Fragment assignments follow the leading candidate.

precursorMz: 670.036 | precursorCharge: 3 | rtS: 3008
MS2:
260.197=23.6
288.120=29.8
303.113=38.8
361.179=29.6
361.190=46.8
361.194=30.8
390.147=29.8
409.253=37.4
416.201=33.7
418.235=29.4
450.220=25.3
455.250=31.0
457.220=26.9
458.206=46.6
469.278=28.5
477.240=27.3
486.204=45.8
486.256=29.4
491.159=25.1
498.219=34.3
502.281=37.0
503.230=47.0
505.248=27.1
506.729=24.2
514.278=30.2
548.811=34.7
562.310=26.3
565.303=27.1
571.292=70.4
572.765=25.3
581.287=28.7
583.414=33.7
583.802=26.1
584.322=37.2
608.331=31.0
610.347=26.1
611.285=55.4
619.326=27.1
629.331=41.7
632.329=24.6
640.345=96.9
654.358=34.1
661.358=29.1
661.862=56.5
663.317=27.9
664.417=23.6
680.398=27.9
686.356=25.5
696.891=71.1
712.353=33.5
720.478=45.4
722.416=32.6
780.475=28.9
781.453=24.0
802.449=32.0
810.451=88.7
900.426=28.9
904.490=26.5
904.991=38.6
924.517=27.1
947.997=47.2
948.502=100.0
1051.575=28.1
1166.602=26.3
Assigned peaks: 260.20 (y2+ +IK) | 583.41 (y5+ +PLI) | 720.48 (y6+ +H) | 1051.58 (y9+ +DTD) | 1166.60 (y10+ +D) | 583.80 (y10++) | 640.35 (y11++ +I) | 696.89 (y12++ +I) | 810.45 (y14++ +NL) | 904.49 (y16++ +GM) | 948.00 (y17++ +S) | 503.23 (b5+) | 409.25 (y7-H2O++) | 486.20 (b5-NH3+) | 303.11 (internal GMN) | 904.99 (y16++ 13C) | 948.50 (y17++ 13C)
Possible sequences:
#1 LSGMNLIIDDTDHPLIIK 99%
Modifications: none
Molecular formula: C89H150N22O28S
Calculated mass: 2007.0711 Da
Explained intensity: 35%
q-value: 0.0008
Precursor neutral mass: 2007.086 Da

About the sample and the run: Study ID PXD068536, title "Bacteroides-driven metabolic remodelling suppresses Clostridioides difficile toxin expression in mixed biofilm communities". Species of origin: Phocaeicola dorei CL02T00C15. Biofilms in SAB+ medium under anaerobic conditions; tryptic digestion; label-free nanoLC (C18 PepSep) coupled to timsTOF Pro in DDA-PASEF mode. The sample: strain: CL02T00C15; medium: SAB+ broth. Protein cleavage by trypsin. The mass spectrometer used for acquisition was timsTOF Pro.